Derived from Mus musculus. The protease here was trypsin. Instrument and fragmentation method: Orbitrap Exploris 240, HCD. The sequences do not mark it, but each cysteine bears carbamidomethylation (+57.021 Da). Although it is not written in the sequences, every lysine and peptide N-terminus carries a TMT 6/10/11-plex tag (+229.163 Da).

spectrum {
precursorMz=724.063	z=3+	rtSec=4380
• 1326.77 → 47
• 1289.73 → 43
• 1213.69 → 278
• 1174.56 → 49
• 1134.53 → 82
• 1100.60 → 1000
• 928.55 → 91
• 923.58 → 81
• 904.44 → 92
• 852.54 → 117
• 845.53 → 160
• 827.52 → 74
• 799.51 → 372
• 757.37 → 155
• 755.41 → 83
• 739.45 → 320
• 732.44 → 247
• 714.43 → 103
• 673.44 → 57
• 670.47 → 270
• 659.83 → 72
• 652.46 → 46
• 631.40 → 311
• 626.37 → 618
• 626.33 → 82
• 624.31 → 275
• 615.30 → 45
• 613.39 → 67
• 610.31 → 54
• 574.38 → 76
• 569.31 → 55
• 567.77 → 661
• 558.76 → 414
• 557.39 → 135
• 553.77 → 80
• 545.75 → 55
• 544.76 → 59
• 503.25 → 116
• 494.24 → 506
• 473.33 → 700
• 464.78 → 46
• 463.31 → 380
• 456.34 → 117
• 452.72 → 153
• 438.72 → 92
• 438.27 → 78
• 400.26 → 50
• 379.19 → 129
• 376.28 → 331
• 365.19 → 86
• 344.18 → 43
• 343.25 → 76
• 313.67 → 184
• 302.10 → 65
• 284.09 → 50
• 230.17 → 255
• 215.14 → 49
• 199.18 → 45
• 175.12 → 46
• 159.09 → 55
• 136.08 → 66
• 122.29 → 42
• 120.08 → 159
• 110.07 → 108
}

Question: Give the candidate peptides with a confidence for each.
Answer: AHMGMFTELAILYSK (99%)

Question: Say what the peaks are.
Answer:
m/z 110.07: imm(H)
m/z 120.08: imm(F)
m/z 136.08: imm(Y)
m/z 230.17: cleaved tag
m/z 313.67: b4++
m/z 344.18: internal TEL
m/z 376.28: y1
m/z 379.19: b5++
m/z 438.27: b2
m/z 452.72: b6++
m/z 463.31: y2
m/z 494.24: b7-H2O++
m/z 503.25: b7++
m/z 558.76: b8-H2O++
m/z 567.77: b8++
m/z 569.31: b3
m/z 615.30: b9-H2O++
m/z 624.31: b9++
m/z 626.33: b4
m/z 626.37: y3
m/z 659.83: b10++
m/z 739.45: y4
m/z 757.37: b5
m/z 852.54: y5
m/z 904.44: b6
m/z 923.58: y6
m/z 1134.53: b8
Looks chimeric with: IITLEEGDLILTGTPK (3+), giving b2 456.34, y2 473.33, b3 557.39, y3 574.38, y4 631.40, b4 670.47, y5 732.44, b5 799.51, y6 845.53, b6 928.55, b8 1100.60, b9 1213.69, b10 1326.77